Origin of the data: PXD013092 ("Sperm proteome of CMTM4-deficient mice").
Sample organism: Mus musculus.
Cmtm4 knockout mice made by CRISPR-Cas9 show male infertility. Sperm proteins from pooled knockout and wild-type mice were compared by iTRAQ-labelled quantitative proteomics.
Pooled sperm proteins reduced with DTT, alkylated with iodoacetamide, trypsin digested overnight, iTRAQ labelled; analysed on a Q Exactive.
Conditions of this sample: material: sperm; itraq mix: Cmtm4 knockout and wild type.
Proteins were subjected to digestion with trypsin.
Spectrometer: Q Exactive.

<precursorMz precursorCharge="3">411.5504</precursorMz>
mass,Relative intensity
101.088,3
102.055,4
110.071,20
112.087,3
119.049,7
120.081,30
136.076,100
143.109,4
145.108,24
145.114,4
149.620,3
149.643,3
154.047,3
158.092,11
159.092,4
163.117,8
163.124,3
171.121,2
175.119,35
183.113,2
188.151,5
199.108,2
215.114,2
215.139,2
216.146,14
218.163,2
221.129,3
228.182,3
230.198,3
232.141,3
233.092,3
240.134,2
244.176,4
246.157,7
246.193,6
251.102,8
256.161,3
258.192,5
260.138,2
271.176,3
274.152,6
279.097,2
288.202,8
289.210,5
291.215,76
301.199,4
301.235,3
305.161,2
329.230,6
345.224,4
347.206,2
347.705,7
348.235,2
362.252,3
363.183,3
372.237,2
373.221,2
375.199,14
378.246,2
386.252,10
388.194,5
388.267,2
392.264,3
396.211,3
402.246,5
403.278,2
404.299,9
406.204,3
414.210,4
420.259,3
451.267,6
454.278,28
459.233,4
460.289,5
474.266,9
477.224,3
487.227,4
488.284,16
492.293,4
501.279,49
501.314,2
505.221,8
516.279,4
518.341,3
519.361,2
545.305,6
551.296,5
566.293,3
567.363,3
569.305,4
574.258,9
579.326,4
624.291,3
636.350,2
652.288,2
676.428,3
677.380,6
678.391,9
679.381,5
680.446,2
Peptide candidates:
1. [+144.1021]-ALGDYDYK[+144.1021] (very strong)
Monoisotopic mass: 1231.6328 Da
Mass error: -2.8 ppm
Share of listed intensity explained: 42%
Bonds covered: 7 of 7
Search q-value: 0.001
Protein: Protein phosphatase 1B (Ppm1b, P36993)
Position in protein: 201-208
Organism: Mus musculus
Measured neutral mass: 1231.629 Da
Annotation:
m/z 136.076: imm(Y)
m/z 145.108: tag ion
m/z 188.151: a1
m/z 216.146: b1
m/z 291.215: y1
m/z 301.235: a2
m/z 329.230: b2
m/z 386.252: b3
m/z 454.278: y2
m/z 501.279: b4
m/z 551.296: y3-18
m/z 569.305: y3